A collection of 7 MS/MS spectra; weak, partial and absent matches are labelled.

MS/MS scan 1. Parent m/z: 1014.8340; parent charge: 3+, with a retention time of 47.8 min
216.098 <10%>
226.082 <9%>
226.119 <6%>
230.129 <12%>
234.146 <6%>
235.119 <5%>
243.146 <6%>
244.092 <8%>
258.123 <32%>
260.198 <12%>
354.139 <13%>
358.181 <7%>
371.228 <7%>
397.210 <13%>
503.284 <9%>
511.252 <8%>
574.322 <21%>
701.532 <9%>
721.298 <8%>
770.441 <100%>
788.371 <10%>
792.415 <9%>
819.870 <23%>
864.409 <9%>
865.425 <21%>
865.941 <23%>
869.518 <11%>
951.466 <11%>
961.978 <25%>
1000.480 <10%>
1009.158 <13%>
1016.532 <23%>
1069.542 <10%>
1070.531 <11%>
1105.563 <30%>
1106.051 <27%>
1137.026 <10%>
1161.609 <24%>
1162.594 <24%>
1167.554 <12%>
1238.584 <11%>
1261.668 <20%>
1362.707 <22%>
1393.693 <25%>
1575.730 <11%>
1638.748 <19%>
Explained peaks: 260.198 is y2 +LK, 503.284 is y4 +NE, 574.322 is y5 +A, 770.441 is y7 +PV, 869.518 is y8 +V, 1261.668 is y12, 1362.707 is y13 +T, 961.978 is y18++, 1069.542 is y20++ +SK, 1161.609 is y22++ +LA, 258.123 is b2 +AW, 721.298 is b6, 1137.026 is b21++, 371.228 is y3-H2O, 230.129 is a2, 1009.158 is precursor-NH3+++, 216.098 is internal NE-CO, 226.082 is internal NE-H2O, 226.119 is internal PQ, 244.092 is internal NE, 511.252 is internal PVANE
Peptide call: AWEGNYLASKPDTPQTSGTFVPVANELK + a sodium ion in place of a proton (+21.982 Da) (site open) (40%); anything else (60%)

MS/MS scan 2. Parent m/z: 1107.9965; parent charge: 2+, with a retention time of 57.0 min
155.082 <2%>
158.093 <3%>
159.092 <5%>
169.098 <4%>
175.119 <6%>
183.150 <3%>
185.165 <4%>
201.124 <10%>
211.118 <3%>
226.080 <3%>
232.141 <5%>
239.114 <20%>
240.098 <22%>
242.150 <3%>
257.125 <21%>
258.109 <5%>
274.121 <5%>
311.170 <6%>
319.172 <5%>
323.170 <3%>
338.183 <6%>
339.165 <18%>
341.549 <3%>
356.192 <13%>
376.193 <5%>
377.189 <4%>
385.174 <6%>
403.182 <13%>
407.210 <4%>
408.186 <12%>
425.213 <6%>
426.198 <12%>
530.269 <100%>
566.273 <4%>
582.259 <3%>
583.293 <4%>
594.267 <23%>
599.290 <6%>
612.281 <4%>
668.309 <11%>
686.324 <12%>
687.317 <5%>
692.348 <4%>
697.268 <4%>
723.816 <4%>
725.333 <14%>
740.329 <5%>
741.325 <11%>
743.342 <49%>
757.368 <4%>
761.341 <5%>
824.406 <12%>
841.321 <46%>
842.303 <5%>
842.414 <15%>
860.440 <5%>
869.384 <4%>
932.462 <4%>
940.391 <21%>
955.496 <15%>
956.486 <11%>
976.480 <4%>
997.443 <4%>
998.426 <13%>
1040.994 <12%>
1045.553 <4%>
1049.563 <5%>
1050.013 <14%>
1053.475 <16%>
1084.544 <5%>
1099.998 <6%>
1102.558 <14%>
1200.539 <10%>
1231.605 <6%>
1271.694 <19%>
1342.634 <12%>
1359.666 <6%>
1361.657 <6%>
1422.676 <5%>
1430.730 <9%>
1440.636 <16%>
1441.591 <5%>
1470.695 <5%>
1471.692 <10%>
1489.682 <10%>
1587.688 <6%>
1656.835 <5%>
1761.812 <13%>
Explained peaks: 175.119 is y1 +R, 232.141 is y2 +G, 319.172 is y3 +S, 376.193 is y4 +G, 530.269 is y6 +PG, 697.268 is y7 +S(ph), 841.321 is y9 +GS, 940.391 is y10 +V, 1053.475 is y11 +L, 1200.539 is y12 +F, 257.125 is b2 +QQ, 356.192 is b3 +V, 158.093 is y1-NH3, 599.290 is y7-H3PO4, 686.324 is y8-H3PO4, 743.342 is y9-H3PO4, 842.414 is y10-H3PO4, 955.496 is y11-H3PO4, 1102.558 is y12-H3PO4, 1231.605 is y13-H3PO4, 1359.666 is y14-H3PO4, 1761.812 is y17-H3PO4, 239.114 is b2-H2O, 240.098 is b2-NH3, 338.183 is b3-H2O, 339.165 is b3-NH3, 425.213 is b4-H2O, 426.198 is b4-NH3, 612.281 is b5-NH3, 740.329 is b6-H2O, 741.325 is b6-NH3, 869.384 is b7-NH3, 997.443 is b8-H2O, 998.426 is b8-NH3, 155.082 is internal PG, 258.109 is internal EQ, 274.121 is internal SW, 159.092 is imm(W)
Peptide call: QQVSWEQEFLVGSS(ph)PGGSGR (99%)
Elemental formula: C92H140N27O35P
Calculated monoisotopic mass: 2213.9743 Da
Precursor error: +1.9 ppm
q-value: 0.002
Taxon: Homo sapiens

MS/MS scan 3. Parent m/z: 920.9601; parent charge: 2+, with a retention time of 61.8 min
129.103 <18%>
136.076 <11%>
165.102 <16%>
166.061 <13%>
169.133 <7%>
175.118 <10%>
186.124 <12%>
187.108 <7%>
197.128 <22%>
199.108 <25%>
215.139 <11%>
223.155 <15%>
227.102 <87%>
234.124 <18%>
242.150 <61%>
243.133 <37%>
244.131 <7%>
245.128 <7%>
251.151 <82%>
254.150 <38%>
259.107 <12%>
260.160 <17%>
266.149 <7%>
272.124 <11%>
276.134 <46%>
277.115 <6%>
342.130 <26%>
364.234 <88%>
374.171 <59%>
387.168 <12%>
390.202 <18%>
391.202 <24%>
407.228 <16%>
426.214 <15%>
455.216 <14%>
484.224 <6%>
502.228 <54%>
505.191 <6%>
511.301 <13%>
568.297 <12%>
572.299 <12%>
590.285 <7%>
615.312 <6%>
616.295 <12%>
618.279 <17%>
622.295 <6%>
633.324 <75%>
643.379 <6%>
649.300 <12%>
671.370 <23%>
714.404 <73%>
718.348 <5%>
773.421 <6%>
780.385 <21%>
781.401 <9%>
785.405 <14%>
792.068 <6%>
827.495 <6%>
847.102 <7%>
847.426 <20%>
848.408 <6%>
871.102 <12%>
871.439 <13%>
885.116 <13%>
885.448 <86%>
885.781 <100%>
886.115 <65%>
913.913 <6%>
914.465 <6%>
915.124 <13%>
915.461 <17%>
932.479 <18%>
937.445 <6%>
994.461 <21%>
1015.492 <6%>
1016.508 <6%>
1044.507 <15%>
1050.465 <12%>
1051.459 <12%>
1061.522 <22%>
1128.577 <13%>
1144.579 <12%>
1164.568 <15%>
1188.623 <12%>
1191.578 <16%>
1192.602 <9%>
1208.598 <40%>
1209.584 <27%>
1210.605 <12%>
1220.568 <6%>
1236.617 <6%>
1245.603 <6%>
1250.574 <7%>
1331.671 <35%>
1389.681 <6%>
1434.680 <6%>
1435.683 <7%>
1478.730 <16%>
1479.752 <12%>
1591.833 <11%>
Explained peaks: 260.160 is y2 +QL, 407.228 is y3 +F, 633.324 is y5 +PE, 780.385 is y6 +F, 215.139 is b2 +LT, 572.299 is b5 +GK(cam)D, 671.370 is b6 +V, 785.405 is b7 +N, 932.479 is b8 +F, 1061.522 is b9 +E, 1208.598 is b10 +F, 1434.680 is b12 +PE, 242.150 is y2-H2O, 243.133 is y2-NH3, 390.202 is y3-NH3, 615.312 is y5-H2O, 616.295 is y5-NH3, 197.128 is b2-H2O, 254.150 is b3-H2O, 914.465 is b8-H2O, 915.461 is b8-NH3, 1044.507 is b9-NH3, 1191.578 is b10-NH3, 643.379 is a6, 374.171 is internal EFP, 502.228 is internal PEFQ, 1435.683 is b12 13C
Peptide call: LTGK(cam)DVNFEFPEFQL (50%); LTGKD(cam)VNFEFPEFQL (25%); anything else (25%)

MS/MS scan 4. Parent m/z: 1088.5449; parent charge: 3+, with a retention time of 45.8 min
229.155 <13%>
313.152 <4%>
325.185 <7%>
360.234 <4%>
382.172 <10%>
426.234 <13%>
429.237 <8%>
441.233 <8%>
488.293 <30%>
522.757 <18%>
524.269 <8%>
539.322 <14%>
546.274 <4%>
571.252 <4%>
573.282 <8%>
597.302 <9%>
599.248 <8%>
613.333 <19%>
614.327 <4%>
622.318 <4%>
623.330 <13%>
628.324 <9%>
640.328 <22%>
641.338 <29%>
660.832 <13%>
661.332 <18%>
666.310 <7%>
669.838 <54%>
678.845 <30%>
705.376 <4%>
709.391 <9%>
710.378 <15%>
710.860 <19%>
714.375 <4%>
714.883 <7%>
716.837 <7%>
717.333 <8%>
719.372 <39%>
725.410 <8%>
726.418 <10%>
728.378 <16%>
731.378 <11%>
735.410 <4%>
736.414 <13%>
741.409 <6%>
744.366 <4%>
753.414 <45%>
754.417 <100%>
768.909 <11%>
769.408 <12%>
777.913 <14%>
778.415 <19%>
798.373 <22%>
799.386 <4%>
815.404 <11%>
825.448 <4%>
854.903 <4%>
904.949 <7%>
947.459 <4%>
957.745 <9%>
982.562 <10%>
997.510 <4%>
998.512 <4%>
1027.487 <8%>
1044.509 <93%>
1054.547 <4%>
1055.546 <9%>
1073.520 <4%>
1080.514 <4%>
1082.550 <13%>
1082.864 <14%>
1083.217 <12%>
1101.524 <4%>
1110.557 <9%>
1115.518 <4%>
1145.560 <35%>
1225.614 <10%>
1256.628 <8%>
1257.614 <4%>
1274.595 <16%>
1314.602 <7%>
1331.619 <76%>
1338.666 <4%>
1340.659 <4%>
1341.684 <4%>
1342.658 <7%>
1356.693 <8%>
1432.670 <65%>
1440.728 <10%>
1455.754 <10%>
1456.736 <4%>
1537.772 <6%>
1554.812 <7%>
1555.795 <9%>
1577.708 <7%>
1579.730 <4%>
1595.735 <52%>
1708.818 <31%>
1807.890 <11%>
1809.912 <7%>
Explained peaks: 360.234 is y3 +GKR, 488.293 is y4 +Q, 731.378 is y6 +QD, 947.459 is y8 +SE, 1044.509 is y9 +P, 522.757 is y9++, 1145.560 is y10 +T, 573.282 is y10++, 1274.595 is y11 +E, 1331.619 is y12 +G, 666.310 is y12++, 1432.670 is y13 +T, 716.837 is y13++, 1595.735 is y14 +Y, 798.373 is y14++, 1708.818 is y15 +L, 854.903 is y15++, 1807.890 is y16 +V, 744.366 is b7, 815.404 is b8 +A, 628.324 is b12++, 1356.693 is b13 +T, 678.845 is b13++, 1455.754 is b14 +V, 728.378 is b14++, 1554.812 is b15 +V, 777.913 is b15++, 1027.487 is y9-NH3, 1314.602 is y12-NH3, 1577.708 is y14-H2O, 599.248 is b6-NH3, 1338.666 is b13-H2O, 669.838 is b13-H2O++, 719.372 is b14-H2O++, 1537.772 is b15-NH3, 768.909 is b15-H2O++, 769.408 is b15-NH3++, 825.448 is b16-H2O++, 1257.614 is b24-H2O++, 1082.550 is precursor-NH3+++, 429.237 is internal ETVV, 441.233 is internal PTIE, 717.333 is y13++ 13C, 778.415 is b15++ 13C
Peptide call: QEGGPFKAPTIETVVLYTGETPSEQDQGKR with an M+1 precursor (99%)
Elemental formula: C142H224N38O50
Calculated monoisotopic mass: 3261.6154 Da
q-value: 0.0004
Taxon: Homo sapiens

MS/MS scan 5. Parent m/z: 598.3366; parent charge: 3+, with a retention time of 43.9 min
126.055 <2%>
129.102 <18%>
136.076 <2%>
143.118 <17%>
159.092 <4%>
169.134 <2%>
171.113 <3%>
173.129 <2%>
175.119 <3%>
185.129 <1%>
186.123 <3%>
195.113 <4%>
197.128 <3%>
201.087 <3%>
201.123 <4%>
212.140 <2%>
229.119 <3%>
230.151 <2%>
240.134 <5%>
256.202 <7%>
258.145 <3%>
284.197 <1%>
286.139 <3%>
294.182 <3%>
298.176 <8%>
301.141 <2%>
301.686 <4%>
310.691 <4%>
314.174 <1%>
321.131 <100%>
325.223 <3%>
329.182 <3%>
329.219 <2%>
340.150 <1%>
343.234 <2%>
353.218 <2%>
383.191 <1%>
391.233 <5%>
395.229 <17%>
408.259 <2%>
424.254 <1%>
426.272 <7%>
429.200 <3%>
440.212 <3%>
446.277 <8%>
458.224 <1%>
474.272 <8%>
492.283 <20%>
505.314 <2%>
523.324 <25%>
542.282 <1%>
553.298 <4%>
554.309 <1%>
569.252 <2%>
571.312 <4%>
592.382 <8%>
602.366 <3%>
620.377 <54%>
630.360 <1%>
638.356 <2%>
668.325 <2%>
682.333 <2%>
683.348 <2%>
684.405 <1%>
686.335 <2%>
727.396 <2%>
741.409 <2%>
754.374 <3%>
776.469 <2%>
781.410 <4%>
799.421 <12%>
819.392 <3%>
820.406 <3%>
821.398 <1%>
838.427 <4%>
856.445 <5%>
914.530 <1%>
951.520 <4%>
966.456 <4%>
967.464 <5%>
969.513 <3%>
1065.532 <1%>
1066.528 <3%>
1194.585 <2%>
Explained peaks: -
Peptide call: unidentified

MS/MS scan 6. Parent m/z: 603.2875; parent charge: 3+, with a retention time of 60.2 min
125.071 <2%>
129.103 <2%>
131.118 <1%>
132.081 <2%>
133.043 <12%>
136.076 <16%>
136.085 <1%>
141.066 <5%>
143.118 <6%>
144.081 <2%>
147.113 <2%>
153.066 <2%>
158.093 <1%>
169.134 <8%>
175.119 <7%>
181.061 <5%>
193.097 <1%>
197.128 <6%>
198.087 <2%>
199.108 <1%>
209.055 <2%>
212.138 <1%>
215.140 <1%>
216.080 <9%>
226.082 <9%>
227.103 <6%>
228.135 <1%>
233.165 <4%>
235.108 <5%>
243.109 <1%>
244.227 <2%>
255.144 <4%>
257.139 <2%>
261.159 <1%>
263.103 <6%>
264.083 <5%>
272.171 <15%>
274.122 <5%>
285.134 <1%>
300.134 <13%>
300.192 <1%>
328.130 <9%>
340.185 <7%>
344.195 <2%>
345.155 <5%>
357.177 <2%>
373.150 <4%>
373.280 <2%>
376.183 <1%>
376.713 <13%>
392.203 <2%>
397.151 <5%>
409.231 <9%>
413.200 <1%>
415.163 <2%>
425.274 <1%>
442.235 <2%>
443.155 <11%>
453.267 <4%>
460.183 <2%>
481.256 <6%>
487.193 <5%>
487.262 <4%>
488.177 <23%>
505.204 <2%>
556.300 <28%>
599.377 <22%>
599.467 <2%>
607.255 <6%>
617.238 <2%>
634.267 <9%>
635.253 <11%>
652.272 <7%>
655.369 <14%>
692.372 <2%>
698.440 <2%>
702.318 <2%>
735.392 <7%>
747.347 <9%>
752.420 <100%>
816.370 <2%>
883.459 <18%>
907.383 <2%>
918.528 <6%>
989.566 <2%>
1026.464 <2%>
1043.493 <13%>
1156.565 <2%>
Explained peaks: 175.119 is y1 +R, 272.171 is y2 +P, 409.231 is y3 +H, 556.300 is y4 +F, 655.369 is y5 +V, 752.420 is y6 +P, 376.713 is y6++, 883.459 is y7 +M, 442.235 is y7++, 1043.493 is y8 +C(cam), 243.109 is b2 +(cam)-QG, 505.204 is b4 +FD, 652.272 is b5 +F, 255.144 is y2-NH3, 392.203 is y3-NH3, 735.392 is y6-NH3, 1026.464 is y8-NH3, 226.082 is b2-NH3, 373.150 is b3-NH3, 487.193 is b4-H2O, 488.177 is b4-NH3, 634.267 is b5-H2O, 747.347 is b6-H2O, 907.383 is b7-H2O, 158.093 is a1, 169.134 is internal PV-CO, 197.128 is internal PV, 233.165 is internal FL-CO, 235.108 is internal FD-CO, 257.139 is internal FH-CO, 261.159 is internal FL, 263.103 is internal FD, 274.122 is internal LC(cam), 285.134 is internal FH, 344.195 is internal PVF, 481.256 is internal PVFH, 133.043 is imm(C(cam))
Peptide call: (cam)-QGFDFLC(cam)MPVFHPR (65%); anything else (35%)

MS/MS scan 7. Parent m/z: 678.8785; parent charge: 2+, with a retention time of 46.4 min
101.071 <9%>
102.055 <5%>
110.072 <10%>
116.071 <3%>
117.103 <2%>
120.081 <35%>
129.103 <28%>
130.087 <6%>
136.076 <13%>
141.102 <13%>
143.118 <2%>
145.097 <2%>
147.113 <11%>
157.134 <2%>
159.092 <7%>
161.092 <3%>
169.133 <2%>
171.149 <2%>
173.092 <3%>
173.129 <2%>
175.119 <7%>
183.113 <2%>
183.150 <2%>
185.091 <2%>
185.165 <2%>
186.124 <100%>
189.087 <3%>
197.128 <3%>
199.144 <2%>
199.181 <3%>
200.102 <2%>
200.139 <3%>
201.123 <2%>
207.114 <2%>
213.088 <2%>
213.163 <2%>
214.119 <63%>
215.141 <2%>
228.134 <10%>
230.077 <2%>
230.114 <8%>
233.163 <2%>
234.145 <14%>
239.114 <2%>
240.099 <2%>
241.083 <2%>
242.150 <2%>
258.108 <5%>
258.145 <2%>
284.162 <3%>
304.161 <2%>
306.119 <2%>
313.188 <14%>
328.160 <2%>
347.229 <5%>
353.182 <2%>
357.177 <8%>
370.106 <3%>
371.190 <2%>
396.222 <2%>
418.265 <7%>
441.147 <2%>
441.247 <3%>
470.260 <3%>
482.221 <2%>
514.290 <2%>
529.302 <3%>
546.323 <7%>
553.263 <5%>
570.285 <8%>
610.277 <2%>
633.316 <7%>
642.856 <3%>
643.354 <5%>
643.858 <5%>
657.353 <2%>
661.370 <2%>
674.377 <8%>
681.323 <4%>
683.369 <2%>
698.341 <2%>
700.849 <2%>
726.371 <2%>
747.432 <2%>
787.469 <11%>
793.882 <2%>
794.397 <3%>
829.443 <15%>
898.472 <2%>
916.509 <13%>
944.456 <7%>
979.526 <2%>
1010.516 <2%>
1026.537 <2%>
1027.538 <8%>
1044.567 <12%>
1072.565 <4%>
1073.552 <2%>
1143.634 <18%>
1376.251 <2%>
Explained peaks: 147.113 is y1 +K, 234.145 is y2 +S, 347.229 is y3 +I, 418.265 is y4 +A, 546.323 is y5 +Q, 674.377 is y6 +Q, 787.469 is y7 +L, 916.509 is y8 +E, 1044.567 is y9 +Q, 1143.634 is y10 +V, 214.119 is b2 +(cam)-GV, 313.188 is b3 +V, 441.247 is b4 +Q, 570.285 is b5 +E, 683.369 is b6 +L, 1010.516 is b9 +QQA, 129.103 is y1-H2O, 130.087 is y1-NH3, 529.302 is y5-NH3, 657.353 is y6-NH3, 1027.538 is y9-NH3, 553.263 is b5-NH3, 794.397 is b7-NH3, 186.124 is a2, 171.149 is internal VV-CO, 173.129 is internal IS-CO, 183.113 is internal IS-H2O, 199.144 is internal VV, 200.102 is internal QA, 200.139 is internal VQ-CO, 201.123 is internal IS, 228.134 is internal VQ, 230.114 is internal QE-CO, 240.099 is internal QE-H2O, 242.150 is internal LQ, 258.108 is internal QE, 328.160 is internal QQA, 353.182 is internal QEL-H2O, 357.177 is internal VQE, 371.190 is internal QEL, 470.260 is internal VQEL, 101.071 is imm(Q), 102.055 is imm(E)
Peptide call: (cam)-GVVQELQQAISK (70%); anything else (30%)

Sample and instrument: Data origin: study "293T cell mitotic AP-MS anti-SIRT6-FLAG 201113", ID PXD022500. The material is from Homo sapiens. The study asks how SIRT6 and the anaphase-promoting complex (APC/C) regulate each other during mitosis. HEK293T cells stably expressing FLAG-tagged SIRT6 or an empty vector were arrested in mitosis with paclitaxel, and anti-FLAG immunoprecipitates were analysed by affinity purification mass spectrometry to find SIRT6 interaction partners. Paclitaxel-arrested 293T cells lysed, anti-FLAG immunoprecipitation, SDS-PAGE, in-gel tryptic digestion; nano-LC C18 120 min gradient, Q Exactive HF-X DDA, ion trap CID MS/MS; Sequest HT/Proteome Discoverer and SAINT scoring. Experimental condition: strain: HEK293T; material: cells; treatment: paclitaxel (mitotic arrest); time: mitosis; medium: DMEM with 10% fetal bovine serum; extract: anti-FLAG immunoprecipitation, in-gel digest. Proteolysis: trypsin. Fragmentation by HCD.